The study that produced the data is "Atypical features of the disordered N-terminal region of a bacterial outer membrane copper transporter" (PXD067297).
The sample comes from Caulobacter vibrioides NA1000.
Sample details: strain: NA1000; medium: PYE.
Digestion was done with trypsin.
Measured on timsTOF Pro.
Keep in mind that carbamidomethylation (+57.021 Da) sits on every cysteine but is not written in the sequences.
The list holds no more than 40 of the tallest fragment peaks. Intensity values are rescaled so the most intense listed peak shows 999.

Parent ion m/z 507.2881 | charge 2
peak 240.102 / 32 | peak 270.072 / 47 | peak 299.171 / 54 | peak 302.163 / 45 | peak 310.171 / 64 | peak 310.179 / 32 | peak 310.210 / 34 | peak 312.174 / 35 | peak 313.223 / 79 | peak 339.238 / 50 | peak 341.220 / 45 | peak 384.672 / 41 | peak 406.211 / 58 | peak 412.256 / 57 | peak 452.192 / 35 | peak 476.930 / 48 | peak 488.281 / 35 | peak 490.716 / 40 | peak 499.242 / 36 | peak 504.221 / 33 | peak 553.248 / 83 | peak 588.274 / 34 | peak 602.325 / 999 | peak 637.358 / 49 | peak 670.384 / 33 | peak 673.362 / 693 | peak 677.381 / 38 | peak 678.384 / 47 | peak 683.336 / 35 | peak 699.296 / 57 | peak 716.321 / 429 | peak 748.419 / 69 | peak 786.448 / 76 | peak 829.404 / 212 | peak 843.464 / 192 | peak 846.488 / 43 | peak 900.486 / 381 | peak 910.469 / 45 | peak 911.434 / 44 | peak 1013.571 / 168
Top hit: LGGLAPTQTR 99%
Modified residues: none
Chemical formula: C43H76N14O14
Calculated mass: 1012.5665 Da
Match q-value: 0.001
From protein: histidine kinase (CCNA_03675, A0A0H3CCT3)
Taxon: Caulobacter vibrioides
Neutral mass: 1012.562 Da
Cleavage: one end was not made by the enzyme
Residues the ladder does not order: P6-R10
Fragment assignments: 299.171 (int. GGLA), 313.223 (a4), 341.220 (b4), 412.256 (b5), 602.325 (y5), 673.362 (y6), 786.448 (y7), 843.464 (y8), 900.486 (y9), 1013.571 (prec)